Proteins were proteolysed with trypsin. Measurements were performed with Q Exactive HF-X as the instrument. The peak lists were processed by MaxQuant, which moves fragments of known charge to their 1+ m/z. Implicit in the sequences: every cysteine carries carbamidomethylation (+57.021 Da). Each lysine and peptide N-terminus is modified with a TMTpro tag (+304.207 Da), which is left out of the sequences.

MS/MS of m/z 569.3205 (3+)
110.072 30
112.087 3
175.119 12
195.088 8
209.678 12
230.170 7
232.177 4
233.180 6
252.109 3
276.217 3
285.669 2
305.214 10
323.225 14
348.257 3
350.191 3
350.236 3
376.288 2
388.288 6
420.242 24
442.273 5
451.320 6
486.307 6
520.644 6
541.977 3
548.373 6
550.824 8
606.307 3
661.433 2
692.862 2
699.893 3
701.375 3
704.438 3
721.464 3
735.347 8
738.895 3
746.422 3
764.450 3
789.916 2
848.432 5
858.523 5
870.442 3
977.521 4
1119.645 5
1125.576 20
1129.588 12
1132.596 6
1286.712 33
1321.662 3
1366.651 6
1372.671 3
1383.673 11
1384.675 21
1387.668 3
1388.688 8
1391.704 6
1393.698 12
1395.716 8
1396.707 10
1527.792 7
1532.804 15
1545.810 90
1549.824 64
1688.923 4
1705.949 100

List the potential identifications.
N[+0.9840]GEELHGGKR
Probability correct: 99%

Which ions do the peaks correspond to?
175.119 → y1
721.464 → y4
858.523 → y5
486.307 → y6++
550.824 → y7++
1286.712 → y9
420.242 → b1
606.307 → b3
735.347 → b4
848.432 → b5
704.438 → y4-NH3
1705.949 → precursor
252.109 → int(HGG)
110.072 → immonium H
112.087 → immonium R-NH3
305.214 → tag ion

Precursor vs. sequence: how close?
The theoretical value, m/z 569.3208, yields a relative error of -0.4 ppm.

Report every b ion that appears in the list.
b1, b3, b4 and b5.

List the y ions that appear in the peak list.
y1, y4, y5, y6, y7 and y9.

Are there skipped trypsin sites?
1 altogether: after K9.